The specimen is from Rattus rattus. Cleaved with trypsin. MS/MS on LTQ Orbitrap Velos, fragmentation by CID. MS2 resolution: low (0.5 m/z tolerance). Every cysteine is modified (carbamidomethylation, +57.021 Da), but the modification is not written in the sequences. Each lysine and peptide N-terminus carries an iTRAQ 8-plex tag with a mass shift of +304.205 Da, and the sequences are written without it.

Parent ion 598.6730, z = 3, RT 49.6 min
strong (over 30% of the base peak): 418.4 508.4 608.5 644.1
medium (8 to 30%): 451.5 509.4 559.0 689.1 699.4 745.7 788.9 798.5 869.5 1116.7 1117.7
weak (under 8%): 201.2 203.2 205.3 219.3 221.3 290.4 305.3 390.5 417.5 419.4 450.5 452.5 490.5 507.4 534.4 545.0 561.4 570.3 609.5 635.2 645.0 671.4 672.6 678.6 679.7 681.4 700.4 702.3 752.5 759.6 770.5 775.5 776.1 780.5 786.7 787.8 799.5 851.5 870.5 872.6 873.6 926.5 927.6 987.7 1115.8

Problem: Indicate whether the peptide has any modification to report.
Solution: No.

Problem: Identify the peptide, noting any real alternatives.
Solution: IPEDLDEVAGK, 99%

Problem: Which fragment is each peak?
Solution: [(451.5, "y1"), (508.4, "y2"), (678.6, "y4"), (689.1, "y10^2"), (418.4, "b1"), (872.6, "b5"), (987.7, "b6"), (1116.7, "b7"), (559.0, "b7^2"), (608.5, "b8^2"), (644.1, "b9^2"), (672.6, "b10^2"), (561.4, "y3-H2O"), (419.4, "b1 isotope"), (452.5, "y1 isotope"), (509.4, "y2 isotope"), (679.7, "y4 isotope"), (873.6, "b5 isotope"), (1117.7, "b7 isotope")]

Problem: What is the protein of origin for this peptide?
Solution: MORC family CW-type zinc finger 3 (Morc3, A0A096MIX0, Rattus norvegicus), residues 221 to 231.